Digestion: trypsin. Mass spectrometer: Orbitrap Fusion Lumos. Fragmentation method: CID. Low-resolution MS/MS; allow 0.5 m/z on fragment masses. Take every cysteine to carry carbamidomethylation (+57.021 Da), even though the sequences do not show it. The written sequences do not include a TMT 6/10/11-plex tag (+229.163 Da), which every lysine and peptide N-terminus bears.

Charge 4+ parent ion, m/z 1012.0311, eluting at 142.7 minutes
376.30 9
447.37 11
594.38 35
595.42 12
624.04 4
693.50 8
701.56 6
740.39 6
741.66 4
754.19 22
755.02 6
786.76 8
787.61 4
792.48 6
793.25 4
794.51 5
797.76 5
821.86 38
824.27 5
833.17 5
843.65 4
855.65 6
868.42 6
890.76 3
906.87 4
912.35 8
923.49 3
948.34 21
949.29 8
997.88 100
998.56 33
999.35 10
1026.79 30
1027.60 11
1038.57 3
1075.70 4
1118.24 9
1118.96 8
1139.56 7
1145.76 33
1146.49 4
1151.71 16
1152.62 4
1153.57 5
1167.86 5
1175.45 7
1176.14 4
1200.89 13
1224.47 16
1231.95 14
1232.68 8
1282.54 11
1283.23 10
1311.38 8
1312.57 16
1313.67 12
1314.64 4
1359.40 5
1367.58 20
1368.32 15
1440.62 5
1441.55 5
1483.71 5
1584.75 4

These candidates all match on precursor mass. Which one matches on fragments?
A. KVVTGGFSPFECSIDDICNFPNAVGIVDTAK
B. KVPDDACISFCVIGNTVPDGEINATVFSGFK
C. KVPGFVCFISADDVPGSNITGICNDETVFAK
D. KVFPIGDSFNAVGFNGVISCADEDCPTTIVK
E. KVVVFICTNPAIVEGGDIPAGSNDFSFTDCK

C, namely KVPGFVCFISADDVPGSNITGICNDETVFAK.

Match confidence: 99%
Identified fragments: 376.30: y1+; 447.37: y2+; 594.38: y3+; 595.42: y3+ iso1; 624.04: b7++; 693.50: y4+; 754.19: b9++; 792.48: y12++; 794.51: y5+; 833.17: b11++; 923.49: y6+; 948.34: b13++; 997.88: b14++; 1026.79: y17++; 1038.57: y7+; 1118.24: b17++; 1175.45: b18++; 1231.95: b19++; 1282.54: b20++; 1312.57: y9+; 1313.67: y9+ iso1; 1367.58: b22++